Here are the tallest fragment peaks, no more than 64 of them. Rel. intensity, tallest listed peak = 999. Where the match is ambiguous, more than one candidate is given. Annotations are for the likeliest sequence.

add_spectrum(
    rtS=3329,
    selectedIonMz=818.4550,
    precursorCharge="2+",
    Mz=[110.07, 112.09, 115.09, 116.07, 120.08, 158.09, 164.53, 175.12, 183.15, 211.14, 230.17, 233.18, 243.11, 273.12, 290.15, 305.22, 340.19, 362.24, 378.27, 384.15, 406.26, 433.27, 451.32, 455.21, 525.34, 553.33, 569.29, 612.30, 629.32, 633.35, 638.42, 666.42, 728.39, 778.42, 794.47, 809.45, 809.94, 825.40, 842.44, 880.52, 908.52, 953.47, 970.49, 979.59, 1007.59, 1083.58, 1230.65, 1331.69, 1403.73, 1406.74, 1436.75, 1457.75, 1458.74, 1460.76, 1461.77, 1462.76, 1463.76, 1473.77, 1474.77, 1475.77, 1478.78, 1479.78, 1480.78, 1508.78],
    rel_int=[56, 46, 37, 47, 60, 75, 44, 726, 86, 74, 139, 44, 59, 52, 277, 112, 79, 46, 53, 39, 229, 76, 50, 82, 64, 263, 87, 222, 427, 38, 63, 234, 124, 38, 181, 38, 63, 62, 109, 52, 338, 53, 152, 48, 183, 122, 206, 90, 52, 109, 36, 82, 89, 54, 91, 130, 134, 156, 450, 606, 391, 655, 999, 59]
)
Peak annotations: 175.12: y1 +R, 290.15: y2 +D, 629.32: y5 +PLE, 728.39: y6 +V, 842.44: y7 +N, 970.49: y8 +Q, 1083.58: y9 +I, 1230.65: y10 +F, 406.26: b1 +(tmtpro)-T, 553.33: b2 +F, 666.42: b3 +I, 794.47: b4 +Q, 908.52: b5 +N, 1007.59: b6 +V, 158.09: y1-NH3, 273.12: y2-NH3, 612.30: y5-NH3, 825.40: y7-NH3, 953.47: y8-NH3, 378.27: a1, 525.34: a2, 638.42: a3, 880.52: a5, 979.59: a6, 809.45: parent-H2O²⁺, 809.94: parent-NH3²⁺, 183.15: int(PL-CO), 211.14: int(PL), 243.11: int(QN), 340.19: int(PLE), 455.21: int(PLED), 112.09: imm. R-NH3, 120.08: imm. F, 305.22: whole tag
Call: (tmtpro)-TFIQNVPLEDR
Probability correct: 0.99
Also possible: -
Elemental formula: C67[13C]7H119N17[15N]2O22; Theoretical neutral mass: 1634.8953 Da; Matched intensity: 50%; Bond coverage: 8 of 10; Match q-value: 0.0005; Protein's organism: Homo sapiens; Measured neutral mass: 1634.895 Da; Specificity: one end was not made by the enzyme; Order not fixed by the main ion series: P7-E9

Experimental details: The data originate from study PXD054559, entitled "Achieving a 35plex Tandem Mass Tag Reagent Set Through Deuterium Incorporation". This sample is of Homo sapiens origin. Conditions of this sample: material: cells. Protease used: trypsin. MS/MS fragmentation: HCD.